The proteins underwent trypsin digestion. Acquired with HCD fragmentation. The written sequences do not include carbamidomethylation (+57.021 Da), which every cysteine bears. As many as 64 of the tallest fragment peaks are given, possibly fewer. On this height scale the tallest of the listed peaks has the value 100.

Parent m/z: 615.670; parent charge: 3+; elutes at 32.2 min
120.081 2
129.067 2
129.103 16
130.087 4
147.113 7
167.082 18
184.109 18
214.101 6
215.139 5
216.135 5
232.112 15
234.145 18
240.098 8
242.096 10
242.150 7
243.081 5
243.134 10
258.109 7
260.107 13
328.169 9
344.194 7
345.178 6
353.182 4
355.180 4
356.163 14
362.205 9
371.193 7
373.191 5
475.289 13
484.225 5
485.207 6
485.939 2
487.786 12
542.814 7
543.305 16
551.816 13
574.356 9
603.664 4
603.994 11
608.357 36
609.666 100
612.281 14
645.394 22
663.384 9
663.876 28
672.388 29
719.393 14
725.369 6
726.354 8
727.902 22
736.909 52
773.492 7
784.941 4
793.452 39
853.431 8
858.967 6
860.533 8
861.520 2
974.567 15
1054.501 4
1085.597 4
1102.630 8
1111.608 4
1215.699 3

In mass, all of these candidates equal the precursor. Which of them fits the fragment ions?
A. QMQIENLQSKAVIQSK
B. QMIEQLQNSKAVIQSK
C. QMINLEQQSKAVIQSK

QMIEQLQNSKAVIQSK (B). Matched b and y ion counts: 13 for A, 19 for B and 13 for C.

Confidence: high
Peaks accounted for: 129.103 y1-H2O, 130.087 y1-NH3, 147.113 y1, 215.139 IE-CO internal, 216.135 y2-H2O, 232.112 a2, 234.145 y2, 240.098 EQ-H2O internal, 242.096 b2-H2O, 242.150 QL internal, 243.081 b2-NH3, 243.134 IE internal, 258.109 EQ internal, 260.107 b2, 344.194 y3-H2O, 345.178 y3-NH3, 353.182 IEQ-H2O internal, 355.180 b3-H2O, 356.163 b3-NH3, 362.205 y3, 371.193 IEQ internal, 373.191 b3, 475.289 y4, 484.225 b4-H2O, 485.207 b4-NH3, 487.786 y9^2, 542.814 y10-H2O^2, 543.305 y10-NH3^2, 551.816 y10^2, 574.356 y5, 608.357 y11^2, 609.666 p-H2O^3, 612.281 b5-H2O, 645.394 y6, 663.384 y12-H2O^2, 663.876 y12-NH3^2, 672.388 y12^2, 725.369 b6-H2O, 726.354 b6-NH3, 727.902 y13-H2O^2, 736.909 y13^2, 773.492 y7, 784.941 y14-NH3^2, 793.452 y14^2, 853.431 b7-H2O, 858.967 y15^2, 974.567 y9, 1054.501 b9-H2O, 1085.597 y10-NH3, 1102.630 y10, 1215.699 y11